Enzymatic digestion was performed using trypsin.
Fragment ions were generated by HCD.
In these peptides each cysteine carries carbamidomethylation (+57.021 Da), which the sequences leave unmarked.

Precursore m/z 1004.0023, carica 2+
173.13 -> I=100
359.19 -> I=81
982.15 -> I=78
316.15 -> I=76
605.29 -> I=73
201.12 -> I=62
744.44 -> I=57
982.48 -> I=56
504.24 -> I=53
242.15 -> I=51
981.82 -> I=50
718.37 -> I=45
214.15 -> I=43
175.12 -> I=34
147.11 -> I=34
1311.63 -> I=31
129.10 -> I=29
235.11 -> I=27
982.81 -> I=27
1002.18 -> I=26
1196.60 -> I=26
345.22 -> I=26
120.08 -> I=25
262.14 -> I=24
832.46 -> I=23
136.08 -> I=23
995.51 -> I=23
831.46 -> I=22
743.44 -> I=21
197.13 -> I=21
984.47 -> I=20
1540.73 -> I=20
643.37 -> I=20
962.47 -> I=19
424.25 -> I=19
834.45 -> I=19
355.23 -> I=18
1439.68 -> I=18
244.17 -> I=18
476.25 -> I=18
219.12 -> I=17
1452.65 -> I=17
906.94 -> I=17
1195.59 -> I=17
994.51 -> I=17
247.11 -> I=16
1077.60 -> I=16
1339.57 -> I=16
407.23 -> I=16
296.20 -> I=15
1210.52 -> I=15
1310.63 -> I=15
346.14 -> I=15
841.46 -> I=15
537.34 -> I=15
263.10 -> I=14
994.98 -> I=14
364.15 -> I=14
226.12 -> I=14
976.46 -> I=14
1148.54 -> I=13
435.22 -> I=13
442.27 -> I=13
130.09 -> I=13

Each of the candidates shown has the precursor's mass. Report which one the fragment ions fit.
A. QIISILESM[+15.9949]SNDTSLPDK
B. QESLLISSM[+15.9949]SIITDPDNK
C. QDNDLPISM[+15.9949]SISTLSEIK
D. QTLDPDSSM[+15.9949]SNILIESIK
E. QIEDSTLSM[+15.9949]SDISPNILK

Candidate A, QIISILESM[+15.9949]SNDTSLPDK.

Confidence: 0.99
Matched peaks: 129.10 y1-H2O | 130.09 y1-NH3 | 147.11 y1 | 214.15 a2 | 242.15 b2 | 262.14 y2 | 355.23 b3 | 359.19 y3 | 424.25 b4-H2O | 442.27 b4 | 537.34 b5-H2O | 976.46 y9 | 1210.52 y11 | 1339.57 y12 | 1452.65 y13